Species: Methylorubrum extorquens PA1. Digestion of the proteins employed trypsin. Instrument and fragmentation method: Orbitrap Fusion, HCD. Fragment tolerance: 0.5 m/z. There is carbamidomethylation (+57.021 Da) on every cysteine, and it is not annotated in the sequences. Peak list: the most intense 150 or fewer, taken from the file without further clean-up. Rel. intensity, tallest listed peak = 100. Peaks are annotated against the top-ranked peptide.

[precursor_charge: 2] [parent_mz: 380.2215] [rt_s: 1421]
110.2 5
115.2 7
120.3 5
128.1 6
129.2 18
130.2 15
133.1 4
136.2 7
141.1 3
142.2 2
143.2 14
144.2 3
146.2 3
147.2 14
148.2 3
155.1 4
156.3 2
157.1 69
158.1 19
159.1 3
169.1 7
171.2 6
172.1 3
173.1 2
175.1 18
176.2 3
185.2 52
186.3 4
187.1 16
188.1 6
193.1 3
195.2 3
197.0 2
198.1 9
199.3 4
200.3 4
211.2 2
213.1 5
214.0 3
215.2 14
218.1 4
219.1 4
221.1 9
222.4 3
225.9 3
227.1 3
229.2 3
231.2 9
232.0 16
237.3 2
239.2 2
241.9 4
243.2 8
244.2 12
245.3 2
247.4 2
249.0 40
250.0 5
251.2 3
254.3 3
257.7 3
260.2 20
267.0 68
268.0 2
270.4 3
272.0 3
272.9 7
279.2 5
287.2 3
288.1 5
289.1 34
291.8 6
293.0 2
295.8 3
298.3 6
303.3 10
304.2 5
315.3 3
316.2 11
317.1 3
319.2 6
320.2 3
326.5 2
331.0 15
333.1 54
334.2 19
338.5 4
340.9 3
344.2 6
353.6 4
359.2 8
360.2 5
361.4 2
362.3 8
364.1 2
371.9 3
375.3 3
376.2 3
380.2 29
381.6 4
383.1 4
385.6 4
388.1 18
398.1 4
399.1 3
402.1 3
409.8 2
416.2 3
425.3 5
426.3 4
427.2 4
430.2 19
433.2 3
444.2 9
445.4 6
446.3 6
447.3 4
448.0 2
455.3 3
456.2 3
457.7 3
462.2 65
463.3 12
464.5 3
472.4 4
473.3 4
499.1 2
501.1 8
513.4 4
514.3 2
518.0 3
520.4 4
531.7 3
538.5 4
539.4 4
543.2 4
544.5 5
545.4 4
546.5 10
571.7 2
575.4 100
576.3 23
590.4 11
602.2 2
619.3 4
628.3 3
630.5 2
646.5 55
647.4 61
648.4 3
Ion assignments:
575.4 y5
157.1 a2 or y1-H2O
462.2 y4
646.5 y6
333.1 y3
185.2 b2
576.3 y5 M+1
175.1 y1
232.0 y2
215.2 y2-NH3
463.3 y4 M+1
444.2 y4-H2O
Call: IAIETGR, probability 99%
Mods: none; Chemical formula: C32H58N10O11; Precursor mass error: -0.3 ppm; Intensity explained: 34%; Cleavages seen: 6 of 6; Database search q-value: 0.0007; Protein: Phosphoribosylformylglycinamidine cyclo-ligase (purM, A0AAX3WL74); Residues: 76-82; Taxon: Methylorubrum extorquens; Neutral mass: 758.428 Da; Order not shown by the fragments: none